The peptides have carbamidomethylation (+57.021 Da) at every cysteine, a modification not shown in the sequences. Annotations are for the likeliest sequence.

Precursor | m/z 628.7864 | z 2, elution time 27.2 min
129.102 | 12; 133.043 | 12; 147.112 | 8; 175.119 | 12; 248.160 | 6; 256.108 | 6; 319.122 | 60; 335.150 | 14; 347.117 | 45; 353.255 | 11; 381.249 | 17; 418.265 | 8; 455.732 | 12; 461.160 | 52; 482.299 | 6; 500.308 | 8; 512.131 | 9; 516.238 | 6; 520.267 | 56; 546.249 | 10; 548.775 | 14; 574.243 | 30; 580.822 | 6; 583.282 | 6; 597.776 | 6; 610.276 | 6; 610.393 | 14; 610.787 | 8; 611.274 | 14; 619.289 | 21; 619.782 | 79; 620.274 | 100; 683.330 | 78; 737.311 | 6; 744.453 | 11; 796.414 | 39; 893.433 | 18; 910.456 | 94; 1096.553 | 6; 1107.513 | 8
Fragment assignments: 175.12 [y1 +R], 335.15 [y2 +C], 520.27 [y4 +GK], 683.33 [y5 +Y], 796.41 [y6 +L], 910.46 [y7 +N], 455.73 [y7++], 548.78 [y8++ +W], 347.12 [b2 +CW], 461.16 [b3 +N], 574.24 [b4 +L], 737.31 [b5 +Y], 893.43 [y7-NH3], 133.04 [a1], 319.12 [a2], 546.25 [a4], 619.78 [precursor-H2O++], 620.27 [precursor-NH3++]
Proposed sequence: CWNLYGKCR, 0.99
Calculated monoisotopic mass: 1255.5590 Da
Precursor mass error: -0.6 ppm
Order not shown by the fragments: G6-K7

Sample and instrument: Experimental condition: run type: standard. The data were collected using HCD fragmentation. Material: synthetic peptides.